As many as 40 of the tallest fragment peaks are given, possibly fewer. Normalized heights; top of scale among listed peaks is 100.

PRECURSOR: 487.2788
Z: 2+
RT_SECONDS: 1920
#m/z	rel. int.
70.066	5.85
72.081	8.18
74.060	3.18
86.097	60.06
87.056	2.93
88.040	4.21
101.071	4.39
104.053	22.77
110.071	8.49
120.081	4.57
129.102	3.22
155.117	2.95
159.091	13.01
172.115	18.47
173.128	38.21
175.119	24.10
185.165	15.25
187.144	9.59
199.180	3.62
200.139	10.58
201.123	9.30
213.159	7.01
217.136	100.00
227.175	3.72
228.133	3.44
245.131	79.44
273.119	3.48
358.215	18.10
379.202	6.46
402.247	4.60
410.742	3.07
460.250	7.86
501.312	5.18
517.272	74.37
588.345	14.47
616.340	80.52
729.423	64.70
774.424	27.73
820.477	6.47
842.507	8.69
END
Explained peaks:
72.081 imm. V
86.097 imm. L/I
88.040 imm. D
104.053 imm. M
175.119 y1+
185.165 internal-IV-CO
199.180 internal-LI-CO
213.159 internal-IV
217.136 a2+
227.175 internal-LI
228.133 internal-GGI
245.131 b2+
273.119 y2-NH3+
358.215 b3+
460.250 y4+
517.272 y5+
616.340 y6+
729.423 y7+
842.507 y8+
Best match: MLIVGGIDR [99%]
Calculated monoisotopic mass: 972.5426 Da
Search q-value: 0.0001
Organism: Nezara viridula
Observed mass: 972.543 Da
Order not fixed by the main ion series: G6-D8
Likely co-fragmented peptide: TVWSVINR [z=2] - b2+ 201.123, y3+ 402.247, y4+ 501.312, y5+ 588.345, y6+ 774.424

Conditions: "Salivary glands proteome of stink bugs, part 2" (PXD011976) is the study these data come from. The sample is from Nezara viridula. Experimental condition: material: salivary glands; sex and stage: mature female; extract: soluble protein extract, trypsin digest. Enzyme used for proteolysis: trypsin. The instrument used was Q Exactive Plus.